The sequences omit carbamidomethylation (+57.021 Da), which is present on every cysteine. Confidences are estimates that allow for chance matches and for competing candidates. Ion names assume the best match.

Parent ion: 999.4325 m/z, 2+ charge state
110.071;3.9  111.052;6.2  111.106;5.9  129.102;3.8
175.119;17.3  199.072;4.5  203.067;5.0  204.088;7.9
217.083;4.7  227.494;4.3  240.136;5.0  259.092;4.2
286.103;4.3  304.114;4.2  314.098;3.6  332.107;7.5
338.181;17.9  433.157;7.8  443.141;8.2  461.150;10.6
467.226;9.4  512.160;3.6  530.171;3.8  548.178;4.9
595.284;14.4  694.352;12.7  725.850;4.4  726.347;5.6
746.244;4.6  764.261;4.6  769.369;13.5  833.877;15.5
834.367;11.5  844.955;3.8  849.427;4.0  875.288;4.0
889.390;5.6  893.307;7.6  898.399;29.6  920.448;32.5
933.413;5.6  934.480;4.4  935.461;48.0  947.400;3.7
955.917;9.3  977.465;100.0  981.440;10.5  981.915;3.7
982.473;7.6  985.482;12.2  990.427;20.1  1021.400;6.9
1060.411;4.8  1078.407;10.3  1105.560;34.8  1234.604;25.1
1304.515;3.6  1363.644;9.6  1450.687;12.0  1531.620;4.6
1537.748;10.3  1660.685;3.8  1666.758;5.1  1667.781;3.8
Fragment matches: 175.119 y(1)+; 199.072 internal ES-H2O; 203.067 b(2)+; 217.083 internal ES; 259.092 internal EE; 304.114 a(3)+; 314.098 b(3)-H2O+; 332.107 b(3)+; 338.181 y(2)+; 433.157 a(4)+; 443.141 b(4)-H2O+; 461.150 b(4)+; 467.226 y(3)+; 530.171 b(5)-H2O+; 548.178 b(5)+; 595.284 y(4)+; 694.352 y(5)+; 725.850 y(12)++; 726.347 y(12)++ isotope; 746.244 b(7)-H2O+; 764.261 b(7)+; 769.369 y(13)++; 833.877 y(14)++; 875.288 b(8)-H2O+; 889.390 y(15)-H2O++; 893.307 b(8)+; 898.399 y(15)++; 920.448 y(7)+; 947.400 y(16)-NH3++; 955.917 y(16)++; 977.465 y(8)+; 990.427 parent-H2O++; 1021.400 b(9)+; 1060.411 b(10)-H2O+; 1078.407 b(10)+; 1105.560 y(9)+; 1234.604 y(10)+; 1304.515 b(12)+; 1363.644 y(11)+; 1450.687 y(12)+; 1531.620 b(14)+; 1660.685 b(15)+; 1666.758 y(14)+
Peptide call: SN[Deamidated]EESSEEKGPEVQEYR
Est. probability: 99%
Lower-ranked matches: none
PTMs: deamidation on N2 | Formula: C81H124N22O37 | Calculated mass: 1996.8498 Da | Explained intensity: 75% | Bond coverage: 15 of 16 | Organism: Bos taurus | Precursor neutral mass: 1996.850 Da | Residues the ladder does not order: P11-E12

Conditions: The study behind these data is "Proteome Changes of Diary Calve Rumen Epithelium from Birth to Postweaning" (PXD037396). In terms of species, the sample is from Bos taurus. Experimental condition: strain: Holstein; material: rumen epithelium. Digest: trypsin. The instrument was Q Exactive HF, and the fragmentation method was HCD.